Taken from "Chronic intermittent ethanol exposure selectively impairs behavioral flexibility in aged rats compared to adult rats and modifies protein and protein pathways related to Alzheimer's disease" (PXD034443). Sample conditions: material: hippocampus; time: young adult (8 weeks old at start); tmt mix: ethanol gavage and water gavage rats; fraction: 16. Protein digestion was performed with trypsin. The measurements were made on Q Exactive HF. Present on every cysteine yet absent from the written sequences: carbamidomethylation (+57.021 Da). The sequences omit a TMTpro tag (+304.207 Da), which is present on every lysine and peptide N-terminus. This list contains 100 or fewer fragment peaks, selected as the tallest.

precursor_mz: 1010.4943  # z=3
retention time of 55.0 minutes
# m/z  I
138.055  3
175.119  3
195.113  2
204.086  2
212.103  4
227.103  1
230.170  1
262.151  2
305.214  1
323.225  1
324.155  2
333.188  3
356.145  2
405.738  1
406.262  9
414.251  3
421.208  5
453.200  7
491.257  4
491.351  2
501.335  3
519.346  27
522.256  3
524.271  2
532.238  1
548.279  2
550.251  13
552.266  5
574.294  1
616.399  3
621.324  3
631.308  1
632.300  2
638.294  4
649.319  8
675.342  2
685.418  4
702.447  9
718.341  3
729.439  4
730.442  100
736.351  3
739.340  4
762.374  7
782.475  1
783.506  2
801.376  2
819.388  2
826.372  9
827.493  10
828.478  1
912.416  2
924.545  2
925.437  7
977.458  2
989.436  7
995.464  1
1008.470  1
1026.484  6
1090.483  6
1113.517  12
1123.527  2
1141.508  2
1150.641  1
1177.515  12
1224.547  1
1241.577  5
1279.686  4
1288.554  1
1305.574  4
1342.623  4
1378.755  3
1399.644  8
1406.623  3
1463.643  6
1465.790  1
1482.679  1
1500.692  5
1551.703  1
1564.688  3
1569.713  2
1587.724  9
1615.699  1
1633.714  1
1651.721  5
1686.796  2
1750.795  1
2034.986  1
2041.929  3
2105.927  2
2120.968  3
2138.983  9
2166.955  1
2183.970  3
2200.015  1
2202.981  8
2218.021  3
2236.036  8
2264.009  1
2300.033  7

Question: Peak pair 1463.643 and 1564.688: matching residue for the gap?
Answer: The residue matching the gap of 101.045 is threonine (T), residue mass 101.048.

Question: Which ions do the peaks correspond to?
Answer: 175.119: y1 +R; 262.151: y2 +S; 333.188: y3 +A; 491.257: y5 +GT; 638.294: y6 +M[Oxidation]; 739.340: y7 +T; 826.372: y8 +S; 989.436: y9 +Y; 1090.483: y10 +T; 1177.515: y11 +S; 1305.574: y12 +Q; 1406.623: y13 +T; 1463.643: y14 +G; 1564.688: y15 +T; 1651.721: y16 +S; 1750.795: y17 +V; 2105.927: y20 +PEE; 2202.981: y21 +P; 2300.033: y22 +P; 406.262: b1 +T; 519.346: b2 +L; 616.399: b3 +P; 730.442: b4 +N; 827.493: b5 +P; 924.545: b6 +P; 1150.641: b8 +PE; 1279.686: b9 +E; 1378.755: b10 +V; 1465.790: b11 +S; 574.294: y6-CH4SO; 675.342: y7-CH4SO; 762.374: y8-CH4SO; 925.437: y9-CH4SO; 1026.484: y10-CH4SO; 1113.517: y11-CH4SO; 1241.577: y12-CH4SO; 1288.554: y12-NH3; 1342.623: y13-CH4SO; 1399.644: y14-CH4SO; 1500.692: y15-CH4SO; 1587.724: y16-CH4SO; 1633.714: y16-H2O; 1686.796: y17-CH4SO; 2041.929: y20-CH4SO; 2138.983: y21-CH4SO; 2236.036: y22-CH4SO; 1141.508: y22-H2O(2+); 501.335: b2-H2O; 491.351: a2; 702.447: a4; 195.113: internal-PP; 212.103: internal-PN; 227.103: internal-PE; 324.155: internal-PPE; 356.145: internal-PEE; 421.208: internal-PPPE; 453.200: internal-PPEE; 550.251: internal-PPPEE; 552.266: internal-PPEEV; 632.300: internal-PNPPPE; 649.319: internal-PPPEEV; 305.214: tag ion

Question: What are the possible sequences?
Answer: TLPNPPPEEVSTGTQSTYSTM[Oxidation]GTASR [almost certain]